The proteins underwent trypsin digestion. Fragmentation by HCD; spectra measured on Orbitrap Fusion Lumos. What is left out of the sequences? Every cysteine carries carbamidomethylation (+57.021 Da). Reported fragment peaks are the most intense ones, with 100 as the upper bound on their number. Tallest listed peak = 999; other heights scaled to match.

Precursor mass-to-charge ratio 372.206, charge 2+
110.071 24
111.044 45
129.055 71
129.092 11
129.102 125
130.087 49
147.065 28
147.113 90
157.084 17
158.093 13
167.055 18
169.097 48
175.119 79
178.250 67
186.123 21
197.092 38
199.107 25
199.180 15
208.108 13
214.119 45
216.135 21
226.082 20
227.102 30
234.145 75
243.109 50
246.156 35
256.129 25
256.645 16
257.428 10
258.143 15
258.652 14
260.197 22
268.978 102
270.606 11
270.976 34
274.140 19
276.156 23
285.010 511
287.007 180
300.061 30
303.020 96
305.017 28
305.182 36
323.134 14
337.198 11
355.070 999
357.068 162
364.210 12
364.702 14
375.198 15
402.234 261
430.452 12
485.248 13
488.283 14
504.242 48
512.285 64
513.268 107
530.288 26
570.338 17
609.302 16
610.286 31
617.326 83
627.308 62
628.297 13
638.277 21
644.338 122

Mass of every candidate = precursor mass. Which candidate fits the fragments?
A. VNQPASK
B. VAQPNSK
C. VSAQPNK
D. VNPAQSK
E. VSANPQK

Option A.

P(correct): 99%
Marked peaks: y1-18 at 129.10 | y1-17 at 130.09 | y1 at 147.11 | a2 at 186.12 | b2-17 at 197.09 | b2 at 214.12 | y2-18 at 216.14 | y2 at 234.15 | internal PAS at 256.13 | y5-18(2+) at 256.65 | y3 at 305.18 | y4 at 402.23 | y5-18 at 512.29 | y5-17 at 513.27 | y5 at 530.29 | y6-17 at 627.31 | y6 at 644.34